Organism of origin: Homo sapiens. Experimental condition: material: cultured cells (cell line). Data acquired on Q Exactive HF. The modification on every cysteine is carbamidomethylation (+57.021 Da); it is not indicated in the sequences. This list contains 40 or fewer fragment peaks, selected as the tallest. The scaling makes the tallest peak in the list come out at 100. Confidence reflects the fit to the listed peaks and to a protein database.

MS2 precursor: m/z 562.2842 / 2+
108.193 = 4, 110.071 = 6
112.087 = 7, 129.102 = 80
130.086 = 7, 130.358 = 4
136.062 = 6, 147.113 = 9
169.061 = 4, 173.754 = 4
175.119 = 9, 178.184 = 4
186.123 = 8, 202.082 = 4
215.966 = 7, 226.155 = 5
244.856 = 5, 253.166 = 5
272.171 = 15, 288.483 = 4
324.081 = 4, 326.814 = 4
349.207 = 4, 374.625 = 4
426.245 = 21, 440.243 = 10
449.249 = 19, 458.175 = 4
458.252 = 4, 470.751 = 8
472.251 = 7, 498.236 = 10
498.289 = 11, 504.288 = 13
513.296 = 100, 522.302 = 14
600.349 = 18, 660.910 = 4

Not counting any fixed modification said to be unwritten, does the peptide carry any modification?
Yes. Reportable: phosphorylation on T8.

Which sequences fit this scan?
1. QRLDLAAT(ph)R (high)

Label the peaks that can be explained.
112.087 -> imm. R-NH3, 175.119 -> y1+, 349.207 -> b6++, 426.245 -> b8-H3PO4++, 498.236 -> y8++, 513.296 -> b4+